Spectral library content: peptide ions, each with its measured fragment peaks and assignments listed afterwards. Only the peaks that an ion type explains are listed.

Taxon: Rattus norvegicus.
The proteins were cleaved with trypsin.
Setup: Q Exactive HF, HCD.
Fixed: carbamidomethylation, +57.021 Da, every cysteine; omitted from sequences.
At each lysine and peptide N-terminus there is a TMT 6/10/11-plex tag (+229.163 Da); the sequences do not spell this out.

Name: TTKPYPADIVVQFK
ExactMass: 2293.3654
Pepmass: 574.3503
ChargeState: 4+
productMz: [101.071, 120.081, 136.076, 201.124, 228.134, 229.119, 230.170, 284.125, 376.276, 395.266, 523.345, 525.325, 609.365, 634.382, 651.405, 666.883, 723.426, 750.475, 772.958]
h: [5, 20, 10, 3, 5, 4, 19, 10, 54, 7, 36, 21, 5, 10, 30, 100, 37, 15, 18]
ion: ["imm(Q)", "imm(F)", "imm(Y)", "internal-DI-CO", "internal-VQ", "internal-DI", "cleaved tag", "internal-PAD", "y1", "b3²⁺", "y2", "b5²⁺", "b7²⁺", "y3-NH3", "y3", "b8²⁺", "b9²⁺", "y4", "b10²⁺"]
Confidence: 0.99

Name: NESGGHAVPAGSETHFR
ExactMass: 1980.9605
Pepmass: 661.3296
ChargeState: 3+
productMz: [110.072, 141.102, 169.097, 175.119, 226.118, 230.170, 397.194, 406.199, 432.710, 441.718, 459.250, 473.257, 482.741, 491.252, 492.243, 501.243, 674.332, 776.370, 783.391, 811.389, 833.397, 882.427, 904.429, 981.501, 983.466, 984.463, 1001.482, 1100.552, 1171.589]
h: [32, 4, 3, 4, 1, 3, 1, 100, 2, 68, 2, 2, 1, 10, 1, 13, 30, 2, 2, 6, 11, 10, 10, 7, 4, 6, 98, 7, 3]
ion: ["imm(H)", "internal-PA-CO", "internal-PA", "y1", "internal-PAG", "cleaved tag", "b6-H2O²⁺", "b6²⁺", "b7-H2O²⁺", "b7²⁺", "y3", "b2", "b8-NH3²⁺", "b8²⁺", "y9-H2O²⁺", "y9²⁺", "b5", "y6", "a6", "b6", "y7", "b7", "y8", "b8", "y9-H2O", "y9-NH3", "y9", "y10", "y11"]
Confidence: 0.99

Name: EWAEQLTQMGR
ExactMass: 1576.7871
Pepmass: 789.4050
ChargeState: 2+
productMz: [101.072, 102.055, 158.093, 175.119, 230.170, 232.140, 331.218, 346.154, 359.212, 545.292, 592.290, 616.329, 745.373, 780.401, 780.898, 833.437, 873.433, 962.483, 986.518, 1033.509, 1087.564, 1088.572, 1219.588]
h: [14, 9, 9, 35, 100, 8, 24, 10, 58, 19, 10, 18, 24, 25, 31, 19, 26, 12, 17, 20, 11, 13, 28]
ion: ["imm(Q)", "imm(E)", "y1-NH3", "y1", "cleaved tag", "y2", "a1", "y3-NH3", "b1", "b2", "y5", "b3", "b4", "prec-H2O²⁺", "prec-NH3²⁺", "y7", "b5", "y8", "b6", "y9", "b7", "b7+i", "y10"]
Confidence: 0.99

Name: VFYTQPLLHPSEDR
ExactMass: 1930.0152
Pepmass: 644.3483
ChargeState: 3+
productMz: [101.072, 102.055, 110.072, 120.081, 136.076, 175.119, 230.170, 290.145, 370.669, 476.307, 532.287, 603.274, 639.372, 722.418, 853.418, 868.479, 1063.547, 1078.628, 1191.694]
h: [24, 14, 85, 29, 26, 30, 57, 16, 17, 19, 14, 100, 28, 15, 26, 54, 26, 14, 11]
ion: ["imm(Q)", "imm(E)", "imm(H)", "imm(F)", "imm(Y)", "y1", "cleaved tag", "y2", "y6²⁺", "b2", "y9²⁺", "y5", "b3", "b4-H2O", "y7", "b5", "y9", "b7", "b8"]
Confidence: 0.99

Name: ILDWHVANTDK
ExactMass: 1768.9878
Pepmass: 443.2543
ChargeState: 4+
productMz: [110.072, 159.092, 230.171, 343.255, 376.276, 447.756, 456.339, 491.304, 497.289, 532.812, 571.367, 757.449]
h: [51, 7, 38, 16, 100, 30, 5, 21, 10, 10, 32, 11]
ion: ["imm(H)", "imm(W)", "cleaved tag", "b1", "y1", "b5²⁺", "b2", "y2", "b6²⁺", "b7²⁺", "b3", "b4"]
Confidence: 0.99